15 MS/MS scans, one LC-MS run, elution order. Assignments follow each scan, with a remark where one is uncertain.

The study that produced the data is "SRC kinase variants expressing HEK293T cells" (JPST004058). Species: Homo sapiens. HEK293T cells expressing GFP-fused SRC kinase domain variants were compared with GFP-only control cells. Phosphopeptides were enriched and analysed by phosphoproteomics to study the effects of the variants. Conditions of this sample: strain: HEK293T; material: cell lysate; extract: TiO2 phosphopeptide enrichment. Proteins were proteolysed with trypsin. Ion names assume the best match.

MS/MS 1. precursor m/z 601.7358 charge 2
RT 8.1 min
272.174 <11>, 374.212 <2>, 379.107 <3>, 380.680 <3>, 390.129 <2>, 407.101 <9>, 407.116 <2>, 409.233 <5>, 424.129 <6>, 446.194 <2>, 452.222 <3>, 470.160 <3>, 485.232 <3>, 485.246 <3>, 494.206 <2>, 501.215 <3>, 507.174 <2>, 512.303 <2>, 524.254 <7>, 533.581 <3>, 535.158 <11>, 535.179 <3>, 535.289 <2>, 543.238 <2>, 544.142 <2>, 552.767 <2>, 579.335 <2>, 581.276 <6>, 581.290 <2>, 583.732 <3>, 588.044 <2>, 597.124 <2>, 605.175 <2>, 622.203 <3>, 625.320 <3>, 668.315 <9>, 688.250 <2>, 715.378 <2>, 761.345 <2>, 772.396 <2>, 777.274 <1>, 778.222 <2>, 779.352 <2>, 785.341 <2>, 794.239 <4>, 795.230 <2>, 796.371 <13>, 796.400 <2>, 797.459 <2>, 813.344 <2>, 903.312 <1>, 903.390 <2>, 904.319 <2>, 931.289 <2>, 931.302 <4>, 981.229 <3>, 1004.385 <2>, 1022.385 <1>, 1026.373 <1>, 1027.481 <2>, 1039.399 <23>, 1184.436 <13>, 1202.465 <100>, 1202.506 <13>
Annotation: 272.174 is y2, 379.107 is a2, 407.101 is b2, 409.233 is y3, 507.174 is a3, 524.254 is y4, 535.158 is b3, 581.276 is y5, 605.175 is b4-NH3, 622.203 is b4, 668.315 is y6, 779.352 is y7-NH3, 794.239 is b6, 796.371 is y7, 931.302 is b7, 1022.385 is y8-NH3, 1039.399 is y8, 1202.465 is precursor
Best hit: YY[Phospho]QSGDHPR
Estimated probability: 0.95
Molecular formula: C49H68N15O19P
Mass error: +1.4 ppm
Share of listed intensity explained: 64%
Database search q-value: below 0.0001
Precursor neutral mass: 1201.457 Da

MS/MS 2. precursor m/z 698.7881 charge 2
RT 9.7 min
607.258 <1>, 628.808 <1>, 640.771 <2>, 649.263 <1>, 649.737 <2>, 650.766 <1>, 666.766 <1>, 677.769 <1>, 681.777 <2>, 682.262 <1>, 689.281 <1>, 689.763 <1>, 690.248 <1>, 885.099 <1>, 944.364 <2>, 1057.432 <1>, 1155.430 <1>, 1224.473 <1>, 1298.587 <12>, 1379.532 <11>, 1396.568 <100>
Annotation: 944.364 is b7, 1396.568 is precursor
Best hit: SRGEY[Phospho]RDYDR
Estimated probability: 0.40
Not ruled out: S[Phospho]RGEYRDYDR - 0.10; anything else - 0.50
Too few site-determining ions to place the modification firmly.
Precursor neutral mass: 1395.562 Da

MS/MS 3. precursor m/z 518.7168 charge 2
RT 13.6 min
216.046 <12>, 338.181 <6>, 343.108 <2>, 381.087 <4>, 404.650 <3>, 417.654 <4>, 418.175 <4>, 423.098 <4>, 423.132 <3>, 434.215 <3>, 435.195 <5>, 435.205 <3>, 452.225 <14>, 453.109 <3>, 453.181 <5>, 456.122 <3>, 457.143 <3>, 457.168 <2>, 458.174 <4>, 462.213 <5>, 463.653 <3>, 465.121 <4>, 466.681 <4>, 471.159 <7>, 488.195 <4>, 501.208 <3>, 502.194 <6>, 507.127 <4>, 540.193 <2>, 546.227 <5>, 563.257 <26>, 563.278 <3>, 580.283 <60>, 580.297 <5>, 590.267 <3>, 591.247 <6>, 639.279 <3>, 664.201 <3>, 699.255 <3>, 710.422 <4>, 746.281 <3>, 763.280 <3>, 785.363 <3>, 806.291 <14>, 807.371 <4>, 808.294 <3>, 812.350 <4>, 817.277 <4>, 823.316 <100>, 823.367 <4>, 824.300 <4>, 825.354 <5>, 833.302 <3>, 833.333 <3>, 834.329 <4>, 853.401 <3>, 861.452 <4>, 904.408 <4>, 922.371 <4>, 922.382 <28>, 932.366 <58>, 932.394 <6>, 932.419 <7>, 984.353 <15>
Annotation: 338.181 is y2, 343.108 is int VY[Phospho], 434.215 is y3-H2O, 435.195 is y3-NH3, 452.225 is y3, 453.181 is y6-NH3 2+, 457.143 is b3, 563.257 is y4-NH3, 580.283 is y4, 699.255 is b5, 806.291 is y5-NH3, 823.316 is y5, 922.382 is y6
Best hit: NVY[Phospho]QNYR
Estimated probability: 0.99
Molecular formula: C42H62N13O16P
Mass error: +1.5 ppm
Share of listed intensity explained: 50%
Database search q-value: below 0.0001
Precursor neutral mass: 1035.419 Da

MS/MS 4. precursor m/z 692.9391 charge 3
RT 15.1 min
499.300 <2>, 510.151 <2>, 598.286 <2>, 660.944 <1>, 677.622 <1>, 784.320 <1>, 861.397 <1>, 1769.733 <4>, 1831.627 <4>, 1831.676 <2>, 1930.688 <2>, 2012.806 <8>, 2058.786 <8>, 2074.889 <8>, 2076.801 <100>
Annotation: 510.151 is b4, 1769.733 is y14, 1831.627 is b14, 1930.688 is b15, 2076.801 is precursor
Best hit: C[Carbamidomethyl]M[Oxidation]MAQY[Phospho]NRHDSPEDVK
Estimated probability: 0.55
Not ruled out: C[Carbamidomethyl]M[Oxidation]MAQYNRHDS[Phospho]PEDVK - 0.20; C[Carbamidomethyl]MM[Oxidation]AQY[Phospho]NRHDSPEDVK - 0.10
Too few site-determining ions to place the modification firmly.
Precursor neutral mass: 2075.795 Da

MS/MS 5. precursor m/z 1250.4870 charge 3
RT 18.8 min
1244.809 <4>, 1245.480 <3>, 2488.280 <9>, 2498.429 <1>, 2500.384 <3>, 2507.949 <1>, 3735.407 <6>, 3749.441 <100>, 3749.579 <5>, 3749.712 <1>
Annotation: no assignments
Best hit: not identified
Precursor neutral mass: 3748.439 Da

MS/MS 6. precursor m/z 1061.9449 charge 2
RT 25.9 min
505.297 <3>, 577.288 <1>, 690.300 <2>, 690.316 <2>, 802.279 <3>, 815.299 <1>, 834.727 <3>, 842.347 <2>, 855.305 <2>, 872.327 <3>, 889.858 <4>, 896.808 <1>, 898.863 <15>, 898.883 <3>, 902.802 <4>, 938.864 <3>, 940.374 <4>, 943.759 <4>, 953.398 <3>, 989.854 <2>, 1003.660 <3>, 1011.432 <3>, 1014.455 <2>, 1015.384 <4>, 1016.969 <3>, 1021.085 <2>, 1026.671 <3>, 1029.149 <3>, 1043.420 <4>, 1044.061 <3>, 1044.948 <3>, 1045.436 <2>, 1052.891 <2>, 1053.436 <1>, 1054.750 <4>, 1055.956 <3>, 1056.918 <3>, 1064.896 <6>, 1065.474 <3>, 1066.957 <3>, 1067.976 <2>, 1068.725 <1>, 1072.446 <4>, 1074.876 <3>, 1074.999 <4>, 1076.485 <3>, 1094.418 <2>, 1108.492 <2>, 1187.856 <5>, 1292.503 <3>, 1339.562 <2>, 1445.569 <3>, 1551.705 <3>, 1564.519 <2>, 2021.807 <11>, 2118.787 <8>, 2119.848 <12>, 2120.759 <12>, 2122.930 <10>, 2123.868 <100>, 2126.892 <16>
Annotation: 1011.432 is y10, 1014.455 is b10-H3PO4, 1015.384 is b9, 1053.436 is precursor-NH3 2+, 1094.418 is b10-H2O, 1108.492 is y11
Best hit: NVYDELGGS[Phospho]PGSTSAATC[Carbamidomethyl]TR
Estimated probability: 0.35
Not ruled out: NVY[Phospho]DELGGSPGSTSAATC[Carbamidomethyl]TR - 0.20; anything else - 0.45
Too few site-determining ions to place the modification firmly.
Precursor neutral mass: 2121.875 Da

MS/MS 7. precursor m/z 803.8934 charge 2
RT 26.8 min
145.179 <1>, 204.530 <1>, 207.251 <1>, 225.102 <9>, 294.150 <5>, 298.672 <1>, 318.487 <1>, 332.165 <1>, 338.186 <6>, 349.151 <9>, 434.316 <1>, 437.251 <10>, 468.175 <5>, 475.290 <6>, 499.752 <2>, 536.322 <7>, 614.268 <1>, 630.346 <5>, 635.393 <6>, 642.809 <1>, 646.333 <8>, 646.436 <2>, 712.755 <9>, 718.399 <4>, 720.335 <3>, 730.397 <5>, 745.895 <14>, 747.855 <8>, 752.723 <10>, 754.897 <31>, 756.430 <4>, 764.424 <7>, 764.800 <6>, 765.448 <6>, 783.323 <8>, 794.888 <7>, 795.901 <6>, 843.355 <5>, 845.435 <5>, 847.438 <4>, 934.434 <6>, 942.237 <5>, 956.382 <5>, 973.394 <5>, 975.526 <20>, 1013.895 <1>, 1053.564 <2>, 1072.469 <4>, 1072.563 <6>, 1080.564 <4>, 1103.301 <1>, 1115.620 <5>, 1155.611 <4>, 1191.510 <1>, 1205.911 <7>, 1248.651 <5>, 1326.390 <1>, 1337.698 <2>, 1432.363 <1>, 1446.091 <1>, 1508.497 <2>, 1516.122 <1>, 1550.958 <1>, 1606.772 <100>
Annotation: 338.186 is b3, 437.251 is b4, 536.322 is b5, 630.346 is y6-H3PO4, 635.393 is b6, 754.897 is precursor-H3PO4 2+, 764.424 is b7, 794.888 is precursor-H2O 2+, 843.355 is y7, 1072.563 is y10-H3PO4, 1606.772 is precursor
Best hit: ISHVVVEDTVVS[Phospho]DK
Estimated probability: 0.70
Not ruled out: ISHVVVEDT[Phospho]VVSDK - 0.20
Too few site-determining ions to place the modification firmly.
Precursor neutral mass: 1605.772 Da

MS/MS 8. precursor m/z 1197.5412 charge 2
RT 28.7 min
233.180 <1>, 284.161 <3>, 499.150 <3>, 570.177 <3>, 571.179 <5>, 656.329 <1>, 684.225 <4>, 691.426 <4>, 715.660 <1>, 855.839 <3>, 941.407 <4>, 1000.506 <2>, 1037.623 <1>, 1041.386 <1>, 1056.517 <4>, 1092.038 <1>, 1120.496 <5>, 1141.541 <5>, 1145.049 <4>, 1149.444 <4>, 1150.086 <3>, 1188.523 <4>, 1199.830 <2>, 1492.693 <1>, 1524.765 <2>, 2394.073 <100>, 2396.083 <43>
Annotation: 499.150 is y4, 570.177 is y5, 656.329 is b7, 684.225 is y6, 1000.506 is b10, 1056.517 is b22 2+, 1188.523 is precursor-H2O 2+, 1524.765 is b16, 2394.073 is precursor
Best hit: VGDSTPVSEKPVSAAVDANASES[Phospho]P
Estimated probability: 0.75
Not ruled out: VGDSTPVSEKPVSAAVDANAS[Phospho]ESP - 0.10
Too few site-determining ions to place the modification firmly.
Precursor neutral mass: 2393.068 Da

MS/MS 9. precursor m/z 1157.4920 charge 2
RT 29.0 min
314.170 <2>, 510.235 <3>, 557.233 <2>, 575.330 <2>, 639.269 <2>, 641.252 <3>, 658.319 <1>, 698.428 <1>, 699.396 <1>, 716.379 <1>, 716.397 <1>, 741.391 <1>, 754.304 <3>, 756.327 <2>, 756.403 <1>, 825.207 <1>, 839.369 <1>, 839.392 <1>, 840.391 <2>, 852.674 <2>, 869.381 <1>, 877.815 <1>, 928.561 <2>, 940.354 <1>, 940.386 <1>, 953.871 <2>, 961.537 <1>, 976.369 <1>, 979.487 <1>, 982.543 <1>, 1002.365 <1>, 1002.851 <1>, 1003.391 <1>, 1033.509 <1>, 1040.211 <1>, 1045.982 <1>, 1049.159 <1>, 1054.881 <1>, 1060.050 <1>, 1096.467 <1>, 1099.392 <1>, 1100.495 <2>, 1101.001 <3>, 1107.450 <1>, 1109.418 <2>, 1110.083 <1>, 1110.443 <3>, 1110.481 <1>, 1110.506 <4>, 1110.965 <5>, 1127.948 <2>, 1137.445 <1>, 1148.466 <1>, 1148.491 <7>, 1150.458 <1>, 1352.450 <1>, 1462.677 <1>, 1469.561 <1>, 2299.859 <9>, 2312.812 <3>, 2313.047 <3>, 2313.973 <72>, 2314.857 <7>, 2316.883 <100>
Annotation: 641.252 is y11 2+, 716.379 is b7, 1033.509 is b10, 1096.467 is y10-H3PO4, 1148.491 is precursor-H2O 2+, 1469.561 is y13, 2313.973 is precursor
Best hit: VSITSEVESTSNS[Phospho]PSSSS[Phospho]LQK
Estimated probability: 0.15
Not ruled out: VSITSEVESTSNS[Phospho]PSSS[Phospho]SLQK - 0.10; VSITSEVESTSNS[Phospho]PSS[Phospho]SSLQK - 0.10; VSITSEVESTSNS[Phospho]PS[Phospho]SSSLQK - 0.10; anything else - 0.55
Too few site-determining ions to place the modification firmly.
Precursor neutral mass: 2312.969 Da

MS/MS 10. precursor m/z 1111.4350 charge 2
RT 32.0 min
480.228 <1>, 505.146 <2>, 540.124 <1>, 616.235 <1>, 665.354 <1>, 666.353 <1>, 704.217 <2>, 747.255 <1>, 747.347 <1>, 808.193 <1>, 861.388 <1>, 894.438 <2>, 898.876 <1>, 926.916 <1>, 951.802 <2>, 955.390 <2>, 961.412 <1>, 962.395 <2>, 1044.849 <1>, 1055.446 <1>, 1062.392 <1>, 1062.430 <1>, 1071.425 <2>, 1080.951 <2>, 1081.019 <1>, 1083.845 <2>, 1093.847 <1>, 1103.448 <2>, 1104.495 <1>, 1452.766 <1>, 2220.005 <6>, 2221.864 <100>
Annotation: 480.228 is y4, 505.146 is b4, 894.438 is y8, 961.412 is y16 2+, 1062.430 is precursor-H3PO4 2+, 2221.864 is precursor
Best hit: GY[Phospho]GFC[Carbamidomethyl]EYQDQETALSAM[Oxidation]R
Estimated probability: 0.55
Not ruled out: anything else - 0.45
Precursor neutral mass: 2220.855 Da

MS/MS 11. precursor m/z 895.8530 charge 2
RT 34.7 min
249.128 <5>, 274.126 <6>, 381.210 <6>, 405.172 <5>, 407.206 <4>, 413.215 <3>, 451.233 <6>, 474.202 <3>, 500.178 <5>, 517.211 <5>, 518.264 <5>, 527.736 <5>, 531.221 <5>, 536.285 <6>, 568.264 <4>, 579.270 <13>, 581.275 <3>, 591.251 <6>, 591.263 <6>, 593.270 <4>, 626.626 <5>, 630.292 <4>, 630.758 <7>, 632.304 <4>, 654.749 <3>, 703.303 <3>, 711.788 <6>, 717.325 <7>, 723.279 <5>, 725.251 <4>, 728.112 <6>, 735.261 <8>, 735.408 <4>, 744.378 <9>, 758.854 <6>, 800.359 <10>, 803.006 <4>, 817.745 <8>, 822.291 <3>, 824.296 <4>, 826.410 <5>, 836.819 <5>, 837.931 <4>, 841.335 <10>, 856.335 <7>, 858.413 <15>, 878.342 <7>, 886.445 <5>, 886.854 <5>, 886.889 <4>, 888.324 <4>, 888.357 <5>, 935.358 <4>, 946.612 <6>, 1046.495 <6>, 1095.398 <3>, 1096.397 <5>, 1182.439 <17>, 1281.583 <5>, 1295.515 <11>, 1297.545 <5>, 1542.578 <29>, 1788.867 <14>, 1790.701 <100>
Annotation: 249.128 is b2, 591.263 is b5-H2O, 735.261 is y5, 822.291 is y6, 836.819 is y13-NH3 2+, 856.335 is b7, 886.854 is precursor-H2O 2+, 935.358 is y7, 1095.398 is y8, 1182.439 is y9, 1295.515 is y10, 1542.578 is y12, 1790.701 is precursor
Best hit: TFC[Carbamidomethyl]SLSC[Carbamidomethyl]LSSY[Phospho]EEK
Estimated probability: 0.80
Not ruled out: TFC[Carbamidomethyl]SLSC[Carbamidomethyl]LSS[Phospho]YEEK - 0.20
Too few site-determining ions to place the modification firmly.
Precursor neutral mass: 1789.691 Da

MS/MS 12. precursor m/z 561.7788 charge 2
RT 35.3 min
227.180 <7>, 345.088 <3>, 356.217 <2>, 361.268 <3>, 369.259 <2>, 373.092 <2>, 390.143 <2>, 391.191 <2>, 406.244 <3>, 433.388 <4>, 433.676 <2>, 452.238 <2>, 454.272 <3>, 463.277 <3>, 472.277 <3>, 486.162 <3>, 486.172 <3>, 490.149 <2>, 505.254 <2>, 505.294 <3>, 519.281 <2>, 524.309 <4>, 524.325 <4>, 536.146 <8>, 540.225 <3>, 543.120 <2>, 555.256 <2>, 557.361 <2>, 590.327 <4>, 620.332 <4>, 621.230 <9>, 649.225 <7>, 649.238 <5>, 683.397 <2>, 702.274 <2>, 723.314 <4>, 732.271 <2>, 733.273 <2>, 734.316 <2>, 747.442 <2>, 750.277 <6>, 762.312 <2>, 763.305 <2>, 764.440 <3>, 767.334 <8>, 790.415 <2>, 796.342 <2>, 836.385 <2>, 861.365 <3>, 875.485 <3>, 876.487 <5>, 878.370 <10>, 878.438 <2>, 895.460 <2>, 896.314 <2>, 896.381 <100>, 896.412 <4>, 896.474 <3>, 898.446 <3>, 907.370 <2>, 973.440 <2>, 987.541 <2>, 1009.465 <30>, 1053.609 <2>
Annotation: 356.217 is b3, 519.281 is b4, 536.146 is int EYY[Phospho], 621.230 is int YY[Phospho]LT, 649.225 is int IEYY[Phospho], 734.316 is a5, 762.312 is b5, 767.334 is y5, 878.370 is y6-H2O, 896.381 is y6, 1009.465 is y7
Best hit: LIEYY[Phospho]LTK
Estimated probability: 0.55
Not ruled out: LIEY[Phospho]YLTK - 0.45
Too few site-determining ions to place the modification firmly.
Precursor neutral mass: 1121.543 Da

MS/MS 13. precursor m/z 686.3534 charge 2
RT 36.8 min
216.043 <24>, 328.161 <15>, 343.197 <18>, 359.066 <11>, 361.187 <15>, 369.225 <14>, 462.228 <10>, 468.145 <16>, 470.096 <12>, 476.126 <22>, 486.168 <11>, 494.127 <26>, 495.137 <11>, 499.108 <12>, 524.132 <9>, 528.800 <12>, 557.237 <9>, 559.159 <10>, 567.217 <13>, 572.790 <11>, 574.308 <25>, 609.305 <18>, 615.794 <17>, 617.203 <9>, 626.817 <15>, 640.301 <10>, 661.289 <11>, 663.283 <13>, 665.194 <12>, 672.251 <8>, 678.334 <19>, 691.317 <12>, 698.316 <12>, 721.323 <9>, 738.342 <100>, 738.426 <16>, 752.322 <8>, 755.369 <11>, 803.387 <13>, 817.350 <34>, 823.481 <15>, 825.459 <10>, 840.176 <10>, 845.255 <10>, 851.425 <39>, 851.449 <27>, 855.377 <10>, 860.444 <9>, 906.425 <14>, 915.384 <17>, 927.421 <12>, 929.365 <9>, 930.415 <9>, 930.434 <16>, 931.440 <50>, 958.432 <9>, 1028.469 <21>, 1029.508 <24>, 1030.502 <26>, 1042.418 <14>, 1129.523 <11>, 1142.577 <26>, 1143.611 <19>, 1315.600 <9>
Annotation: 216.043 is immonium Y(ph), 343.197 is b3, 626.817 is y10-H2O 2+, 817.350 is y6, 927.421 is b7, 930.434 is y7, 1029.508 is y8, 1142.577 is y9
Best hit: TQLVLY[Phospho]ENALK
Estimated probability: 0.99
Molecular formula: C59H99N14O21P
Mass error: +5.5 ppm
Share of listed intensity explained: 16%
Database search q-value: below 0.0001
Precursor neutral mass: 1370.692 Da

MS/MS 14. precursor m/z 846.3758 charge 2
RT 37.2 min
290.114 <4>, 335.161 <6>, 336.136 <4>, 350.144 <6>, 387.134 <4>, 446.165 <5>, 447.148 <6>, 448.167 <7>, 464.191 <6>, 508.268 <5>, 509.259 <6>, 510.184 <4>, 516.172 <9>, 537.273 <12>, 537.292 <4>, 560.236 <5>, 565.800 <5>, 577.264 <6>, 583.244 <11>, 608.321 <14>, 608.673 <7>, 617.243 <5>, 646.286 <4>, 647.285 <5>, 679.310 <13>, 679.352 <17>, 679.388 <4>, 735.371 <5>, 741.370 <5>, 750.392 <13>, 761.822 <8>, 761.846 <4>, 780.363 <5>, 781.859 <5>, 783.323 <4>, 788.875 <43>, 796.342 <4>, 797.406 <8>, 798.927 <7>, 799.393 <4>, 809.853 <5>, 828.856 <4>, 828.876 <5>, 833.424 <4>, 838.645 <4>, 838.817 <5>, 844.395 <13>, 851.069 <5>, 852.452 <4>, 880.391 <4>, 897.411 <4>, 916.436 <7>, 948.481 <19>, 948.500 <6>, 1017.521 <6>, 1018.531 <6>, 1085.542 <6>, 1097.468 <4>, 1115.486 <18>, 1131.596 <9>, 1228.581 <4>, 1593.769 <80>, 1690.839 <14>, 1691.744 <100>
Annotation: 446.165 is b4-H2O, 447.148 is b4-NH3, 509.259 is y10-H3PO4 2+, 537.273 is y4, 560.236 is b5-NH3, 565.800 is y11-H3PO4 2+, 577.264 is b5, 608.321 is y5, 646.286 is b6-H3PO4, 679.310 is y12 2+, 679.352 is y6, 750.392 is y7, 780.363 is y14-H2O 2+, 833.424 is y8-H2O, 844.395 is b8-H3PO4, 948.481 is y9, 1017.521 is y10-H3PO4, 1018.531 is y10-H3PO4 isotope, 1097.468 is y10-H2O, 1115.486 is y10, 1228.581 is y11, 1691.744 is precursor
Best hit: NGYELS[Phospho]PTAAANFTR
Estimated probability: 0.99
Molecular formula: C70H107N20O27P
Mass error: +1.1 ppm
Share of listed intensity explained: 45%
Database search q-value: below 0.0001
Precursor neutral mass: 1690.737 Da

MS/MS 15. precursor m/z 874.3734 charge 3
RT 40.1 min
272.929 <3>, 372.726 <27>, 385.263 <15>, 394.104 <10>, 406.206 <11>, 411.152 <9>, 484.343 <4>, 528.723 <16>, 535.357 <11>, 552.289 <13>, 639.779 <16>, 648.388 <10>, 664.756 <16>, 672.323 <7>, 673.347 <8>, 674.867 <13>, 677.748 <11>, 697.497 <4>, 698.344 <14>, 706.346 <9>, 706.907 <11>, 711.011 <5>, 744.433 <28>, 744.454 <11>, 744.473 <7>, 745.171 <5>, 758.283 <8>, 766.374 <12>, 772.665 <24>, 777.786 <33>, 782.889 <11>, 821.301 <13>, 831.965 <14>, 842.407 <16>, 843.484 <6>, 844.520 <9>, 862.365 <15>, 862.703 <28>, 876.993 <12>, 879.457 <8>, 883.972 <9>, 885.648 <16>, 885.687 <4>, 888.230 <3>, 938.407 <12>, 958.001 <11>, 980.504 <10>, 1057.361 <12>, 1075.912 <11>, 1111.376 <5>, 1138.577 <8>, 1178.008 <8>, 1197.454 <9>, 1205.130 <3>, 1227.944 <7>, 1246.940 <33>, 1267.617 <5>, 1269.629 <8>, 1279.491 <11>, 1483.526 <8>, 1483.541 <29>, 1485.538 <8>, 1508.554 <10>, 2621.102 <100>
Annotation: 394.104 is int S[Phospho]PE, 528.723 is b10-H3PO4 2+, 677.748 is b12 2+, 766.374 is y6, 777.786 is b14 2+, 782.889 is y14 2+, 821.301 is b15 2+, 879.457 is y7, 980.504 is y8, 1057.361 is b9, 1138.577 is y10, 1178.008 is y21 2+, 1267.617 is y11, 1483.541 is b13, 2621.102 is precursor
Best hit: EHPGQPEDS[Phospho]PEAEASTLDVFTER
Estimated probability: 0.90
Molecular formula: C107H162N29O46P
Mass error: +0.7 ppm
Share of listed intensity explained: 34%
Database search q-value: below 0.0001
Precursor neutral mass: 2620.098 Da